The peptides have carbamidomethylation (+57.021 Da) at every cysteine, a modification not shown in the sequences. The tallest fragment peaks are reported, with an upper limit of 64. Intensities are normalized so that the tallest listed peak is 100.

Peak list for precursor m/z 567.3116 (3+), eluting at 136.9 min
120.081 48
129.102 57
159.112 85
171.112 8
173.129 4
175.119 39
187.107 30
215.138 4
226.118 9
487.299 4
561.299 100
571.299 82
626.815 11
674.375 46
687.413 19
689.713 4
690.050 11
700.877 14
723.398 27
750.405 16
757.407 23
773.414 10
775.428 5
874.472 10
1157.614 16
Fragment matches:
* 175.119 = y1 +R
* 561.299 = y5
* 674.375 = y6 +L
* 775.428 = y7 +T
* 1157.614 = y11
* 700.877 = y13++ +DK
* 757.407 = y14++ +L
* 187.107 = b2 +SV
* 159.112 = a2
* 171.112 = internal-LG
* 215.138 = internal-TL
Rank 1: SVLDKPADVTLGEISR
Certainty: 90%
Modified residues: none; Formula: C73H126N20O26; Precursor mass error: -1.3 ppm; Bonds covered: 7 of 15; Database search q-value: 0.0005; Residues whose order the peaks leave open: S1-V2, D4-K5, P6-V9, G12-S15

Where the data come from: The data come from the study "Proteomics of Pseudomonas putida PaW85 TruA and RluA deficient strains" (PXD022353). This sample is of Pseudomonas putida KT2440 origin. Conditions of this sample: strain: PaW85 (KT2440 isogenic); material: whole cells; genotype: truA deletion; medium: M9 glucose + casamino acids; time: mid-log phase. The sample was digested using trypsin. Instrument: LTQ Orbitrap XL.